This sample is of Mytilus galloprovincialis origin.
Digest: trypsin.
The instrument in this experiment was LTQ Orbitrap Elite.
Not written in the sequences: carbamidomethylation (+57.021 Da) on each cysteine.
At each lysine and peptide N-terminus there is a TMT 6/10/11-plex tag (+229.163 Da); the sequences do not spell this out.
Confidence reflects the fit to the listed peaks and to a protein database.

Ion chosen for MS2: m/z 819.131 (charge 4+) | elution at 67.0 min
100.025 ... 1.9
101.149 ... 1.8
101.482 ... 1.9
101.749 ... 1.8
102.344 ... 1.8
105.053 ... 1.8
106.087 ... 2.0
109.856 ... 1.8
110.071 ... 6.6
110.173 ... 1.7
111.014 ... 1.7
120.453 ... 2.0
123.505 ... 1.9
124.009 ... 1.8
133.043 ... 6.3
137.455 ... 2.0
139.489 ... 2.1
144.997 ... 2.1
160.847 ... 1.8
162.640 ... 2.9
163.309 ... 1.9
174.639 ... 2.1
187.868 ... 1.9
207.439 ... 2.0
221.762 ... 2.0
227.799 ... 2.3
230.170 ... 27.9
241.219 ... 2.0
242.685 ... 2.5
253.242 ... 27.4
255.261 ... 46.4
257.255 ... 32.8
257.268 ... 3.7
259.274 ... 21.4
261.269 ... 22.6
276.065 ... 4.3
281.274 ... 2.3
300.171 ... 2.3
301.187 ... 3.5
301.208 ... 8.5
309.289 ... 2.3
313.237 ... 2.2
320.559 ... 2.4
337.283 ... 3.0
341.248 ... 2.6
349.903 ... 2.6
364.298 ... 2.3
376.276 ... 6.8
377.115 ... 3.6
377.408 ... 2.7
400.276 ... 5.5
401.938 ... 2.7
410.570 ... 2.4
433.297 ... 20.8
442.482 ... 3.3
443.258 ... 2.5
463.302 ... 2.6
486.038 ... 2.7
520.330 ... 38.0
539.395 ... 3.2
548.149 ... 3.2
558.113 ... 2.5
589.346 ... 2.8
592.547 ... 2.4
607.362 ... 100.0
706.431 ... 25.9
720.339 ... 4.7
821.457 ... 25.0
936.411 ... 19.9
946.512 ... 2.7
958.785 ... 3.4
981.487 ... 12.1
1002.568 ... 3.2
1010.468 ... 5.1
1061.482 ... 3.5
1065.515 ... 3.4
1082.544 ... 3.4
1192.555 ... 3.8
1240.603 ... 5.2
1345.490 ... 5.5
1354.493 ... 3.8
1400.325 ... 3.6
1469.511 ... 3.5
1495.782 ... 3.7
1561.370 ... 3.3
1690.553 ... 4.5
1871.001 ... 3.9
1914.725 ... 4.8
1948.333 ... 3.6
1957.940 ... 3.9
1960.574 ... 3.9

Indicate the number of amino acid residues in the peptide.
Number of residues: 23.

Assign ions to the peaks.
y1 = 376.28 | y2 = 433.30 | y3 = 520.33 | y4 = 607.36 | y5 = 706.43 | y6 = 821.46 | y7 = 981.49 | y8 = 1082.54 | y10 = 1240.60 | b1 = 301.21 | b2 = 400.28 | b4 = 720.34 | b6 = 936.41 | y4-H2O = 589.35 | y8-NH3 = 1065.52 | internal-CD = 276.07 | internal-CTD = 377.12 | immonium H = 110.07 | immonium C(cam) = 133.04 | cleaved tag = 230.17

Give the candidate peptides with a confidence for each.
AVCCTDGKHCCPEGTTCDVSSGK
Estimated probability: 99%
Close rivals: none close